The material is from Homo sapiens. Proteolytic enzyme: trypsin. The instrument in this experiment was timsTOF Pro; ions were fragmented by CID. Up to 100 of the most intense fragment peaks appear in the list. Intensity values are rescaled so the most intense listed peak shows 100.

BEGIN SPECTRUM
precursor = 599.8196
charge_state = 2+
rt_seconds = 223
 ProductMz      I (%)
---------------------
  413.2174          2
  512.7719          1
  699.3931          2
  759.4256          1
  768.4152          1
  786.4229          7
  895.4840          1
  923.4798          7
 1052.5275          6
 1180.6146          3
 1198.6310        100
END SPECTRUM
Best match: ARLTWASHEK
Estimated confidence: fairly confident, 90%
Alternative assignments: none
PTMs: none; Formula: C53H83N17O15; Calculated monoisotopic mass: 1197.6255 Da; Precursor error: -0.7 ppm; Explained intensity: 96%; Cleavages seen: 4 of 9; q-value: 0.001; Protein match: Protein S100-A9 (S100A9, P06702); Species: Homo sapiens; Precursor neutral mass: 1197.625 Da; Peptide ends: one end was not made by the enzyme
Marked peaks: 1198.6310 [p], 923.4798 [b8], 786.4229 [b7], 1052.5275 [b9], 699.3931 [b6], 413.2174 [y3], 768.4152 [b7-H2O], 895.4840 [a8]